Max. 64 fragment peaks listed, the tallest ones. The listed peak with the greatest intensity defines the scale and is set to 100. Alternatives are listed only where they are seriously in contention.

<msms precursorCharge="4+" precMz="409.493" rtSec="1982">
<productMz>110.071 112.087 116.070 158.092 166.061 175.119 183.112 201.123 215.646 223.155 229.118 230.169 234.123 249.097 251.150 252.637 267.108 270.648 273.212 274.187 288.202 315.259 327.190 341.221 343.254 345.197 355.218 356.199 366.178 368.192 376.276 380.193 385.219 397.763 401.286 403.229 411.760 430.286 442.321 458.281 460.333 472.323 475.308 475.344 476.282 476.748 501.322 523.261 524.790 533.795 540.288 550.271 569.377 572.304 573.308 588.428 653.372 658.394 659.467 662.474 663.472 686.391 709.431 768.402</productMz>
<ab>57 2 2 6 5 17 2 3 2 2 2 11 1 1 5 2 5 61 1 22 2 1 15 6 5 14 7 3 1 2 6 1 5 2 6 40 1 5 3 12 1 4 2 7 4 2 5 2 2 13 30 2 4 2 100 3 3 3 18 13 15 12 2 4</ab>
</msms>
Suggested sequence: [TMT6plex]-RVSHIEDPALIR [very strong, 99%]
Modified residues: a TMT 6/10/11-plex tag on the N-terminus; Elemental formula: C69[13C]4H124N21[15N]O20; Monoisotopic mass: 1633.9467 Da; Intensity explained: 24%; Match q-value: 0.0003; Species: Mus musculus; Observed mass: 1633.943 Da; Order taken from the database: R1-H4
Peak identities: 175.119 -> y1, 288.202 -> y2, 401.286 -> y3, 472.323 -> y4, 569.377 -> y5, 709.431 -> b4, 355.218 -> b4++, 411.760 -> b5++, 476.282 -> b6++, 533.795 -> b7++, 356.199 -> b7+++, 158.092 -> y1-NH3, 524.790 -> b7-H2O++, 380.193 -> int. HIE, 110.071 -> immonium H, 112.087 -> immonium R-NH3, 230.169 -> whole tag

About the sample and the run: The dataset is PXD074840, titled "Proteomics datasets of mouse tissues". Derived from Mus musculus. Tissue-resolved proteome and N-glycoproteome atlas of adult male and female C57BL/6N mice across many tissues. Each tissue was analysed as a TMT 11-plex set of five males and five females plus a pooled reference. Sample details: strain: C57BL/6N; sex: male and female mixed in TMT set. Cleaved with trypsin. Fragment spectra were generated by HCD and measured on Orbitrap Exploris 240.